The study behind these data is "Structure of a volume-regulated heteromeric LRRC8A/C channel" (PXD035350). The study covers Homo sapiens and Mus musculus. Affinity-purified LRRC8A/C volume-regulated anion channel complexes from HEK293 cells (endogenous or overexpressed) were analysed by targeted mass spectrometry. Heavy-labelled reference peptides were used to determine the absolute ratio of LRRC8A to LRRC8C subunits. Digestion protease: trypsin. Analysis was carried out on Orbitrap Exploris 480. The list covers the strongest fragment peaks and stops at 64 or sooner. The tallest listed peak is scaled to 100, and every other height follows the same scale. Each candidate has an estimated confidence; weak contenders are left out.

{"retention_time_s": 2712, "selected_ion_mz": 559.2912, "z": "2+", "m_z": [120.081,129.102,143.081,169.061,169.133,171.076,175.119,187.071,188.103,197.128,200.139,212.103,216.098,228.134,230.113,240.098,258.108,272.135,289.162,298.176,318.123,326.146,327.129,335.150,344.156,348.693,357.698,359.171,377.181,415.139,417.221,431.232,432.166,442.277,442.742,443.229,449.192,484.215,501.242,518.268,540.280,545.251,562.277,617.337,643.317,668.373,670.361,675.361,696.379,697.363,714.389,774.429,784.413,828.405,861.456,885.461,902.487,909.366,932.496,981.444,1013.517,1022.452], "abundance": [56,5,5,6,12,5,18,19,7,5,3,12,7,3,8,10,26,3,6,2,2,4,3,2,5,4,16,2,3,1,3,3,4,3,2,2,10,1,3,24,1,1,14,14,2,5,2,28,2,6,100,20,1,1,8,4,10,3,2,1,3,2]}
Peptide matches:
1) NTQVLINC[+57.0215]R: very strong, 99%
Molecular formula: C45H80N16O15S; Calculated mass: 1116.5710 Da; Error: -2.8 ppm; Share of listed intensity explained: 26%; Backbone bonds with an ion: 7 of 8; Protein match: Small nuclear ribonucleoprotein Sm D2 (SNRPD2, P62316); Residues: 39-47; Species: Homo sapiens; Neutral mass: 1116.568 Da; Order not shown by the fragments: N1-T2
Peaks accounted for: 675.361 is y5 | 774.429 is y6 | 175.119 is y1 | 562.277 is y4 | 449.192 is y3 | 902.487 is y7 | 188.103 is a2 | 216.098 is b2 | 344.156 is b3 | 432.166 is y3-NH3 | 326.146 is b3-H2O | 885.461 is y7-NH3 | 327.129 is b3-NH3 | 335.150 is y2 | 318.123 is y2-NH3 | 443.229 is b4 | 545.251 is y4-NH3